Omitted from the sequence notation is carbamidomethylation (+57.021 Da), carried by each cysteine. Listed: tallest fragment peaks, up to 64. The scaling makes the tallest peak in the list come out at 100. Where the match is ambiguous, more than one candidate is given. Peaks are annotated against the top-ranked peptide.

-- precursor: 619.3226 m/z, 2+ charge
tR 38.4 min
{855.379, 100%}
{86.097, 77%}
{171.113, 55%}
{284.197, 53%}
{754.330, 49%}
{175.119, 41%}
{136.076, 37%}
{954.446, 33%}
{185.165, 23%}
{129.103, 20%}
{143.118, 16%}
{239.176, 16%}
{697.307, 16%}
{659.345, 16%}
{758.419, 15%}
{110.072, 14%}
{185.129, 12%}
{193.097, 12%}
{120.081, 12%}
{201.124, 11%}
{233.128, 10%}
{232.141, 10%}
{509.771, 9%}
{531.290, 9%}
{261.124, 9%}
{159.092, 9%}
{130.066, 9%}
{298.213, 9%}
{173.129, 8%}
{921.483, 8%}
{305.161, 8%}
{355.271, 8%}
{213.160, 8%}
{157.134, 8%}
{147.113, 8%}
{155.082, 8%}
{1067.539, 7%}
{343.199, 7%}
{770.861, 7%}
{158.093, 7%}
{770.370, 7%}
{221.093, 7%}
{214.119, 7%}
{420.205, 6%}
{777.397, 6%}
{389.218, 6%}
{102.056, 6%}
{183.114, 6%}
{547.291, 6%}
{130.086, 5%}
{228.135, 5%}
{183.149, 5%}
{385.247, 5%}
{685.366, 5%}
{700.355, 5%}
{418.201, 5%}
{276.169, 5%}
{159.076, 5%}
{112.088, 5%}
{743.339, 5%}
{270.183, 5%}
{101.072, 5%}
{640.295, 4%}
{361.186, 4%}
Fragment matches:
* 86.10 = immonium L/I
* 112.09 = immonium R-NH3
* 136.08 = immonium Y
* 143.12 = a2
* 157.13 = AL-CO internal
* 158.09 = y1-NH3
* 159.08 = TG internal
* 171.11 = b2
* 173.13 = VT-CO internal
* 175.12 = y1
* 183.11 = VT-H2O internal
* 185.13 = AL internal
* 185.17 = LV-CO internal
* 201.12 = VT internal
* 213.16 = LV internal
* 232.14 = y2
* 284.20 = b3
* 385.25 = ALVT internal
* 420.21 = y4
* 697.31 = y7
* 754.33 = y8
* 855.38 = y9
* 954.45 = y10
* 1067.54 = y11
Best match: VALVTGGGYGMGR
ID confidence: secure
Not ruled out: none close
PTMs: none
Formula: C53H88N16O16S
Theoretical neutral mass: 1236.6285 Da
Precursor mass error: +1.7 ppm
Cleavages seen: 8 of 12
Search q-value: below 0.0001
Protein's organism: Frankia alni
Observed mass: 1236.631 Da
Residues whose order the peaks leave open: V1-A2, G7-Y9, G10-M11
Probably co-isolated: YGPYVQLGEGR (2+), giving b2 221.09, y3 361.19, y4 418.20, y5 531.29, y6 659.35, y7 758.42, y8 921.48

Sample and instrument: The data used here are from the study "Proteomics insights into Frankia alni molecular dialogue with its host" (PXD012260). Origin (species): Frankia alni ACN14a. Sample details: strain: ACN14a. Digestion of the proteins employed trypsin. Tandem mass spectra were obtained on Q Exactive.